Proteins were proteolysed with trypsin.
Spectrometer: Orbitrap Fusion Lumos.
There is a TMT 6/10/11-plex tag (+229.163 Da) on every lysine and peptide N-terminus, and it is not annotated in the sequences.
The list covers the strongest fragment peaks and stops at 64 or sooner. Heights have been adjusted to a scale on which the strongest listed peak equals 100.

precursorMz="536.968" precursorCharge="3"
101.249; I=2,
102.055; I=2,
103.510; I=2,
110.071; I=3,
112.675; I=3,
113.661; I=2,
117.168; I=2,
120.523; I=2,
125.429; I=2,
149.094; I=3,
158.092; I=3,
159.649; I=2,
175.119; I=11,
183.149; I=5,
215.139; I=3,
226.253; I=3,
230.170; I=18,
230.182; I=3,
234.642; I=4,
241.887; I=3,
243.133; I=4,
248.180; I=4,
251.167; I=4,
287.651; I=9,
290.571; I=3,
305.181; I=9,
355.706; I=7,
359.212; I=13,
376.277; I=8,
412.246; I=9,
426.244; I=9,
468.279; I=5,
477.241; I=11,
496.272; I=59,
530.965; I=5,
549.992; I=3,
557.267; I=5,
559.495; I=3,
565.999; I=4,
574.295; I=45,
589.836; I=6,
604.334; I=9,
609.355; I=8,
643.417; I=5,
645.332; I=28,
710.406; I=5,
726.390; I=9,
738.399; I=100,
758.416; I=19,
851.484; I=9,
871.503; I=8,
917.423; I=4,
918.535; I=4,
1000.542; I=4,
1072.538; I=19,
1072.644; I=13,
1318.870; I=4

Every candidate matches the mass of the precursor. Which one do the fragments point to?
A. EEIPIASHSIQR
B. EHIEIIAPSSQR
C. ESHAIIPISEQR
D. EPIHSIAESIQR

Option B. The counts of b and y ions that match are 2 for A, 15 for B, 2 for C and 2 for D.

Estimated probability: 99%
Annotation:
102.055  immonium E
110.071  immonium H
158.092  y1-NH3+
175.119  y1+
215.139  internal IE-CO
230.170  whole tag
243.133  internal IE
287.651  y5++
305.181  b3++
359.212  b1+
426.244  b5++
468.279  a2+
477.241  y4+
496.272  b2+
530.965  prec-H2O+++
557.267  y5-NH3+
574.295  y5+
609.355  b3+
645.332  y6+
710.406  a4+
738.399  b4+
758.416  y7+
851.484  b5+
871.503  y8+
1000.542  y9+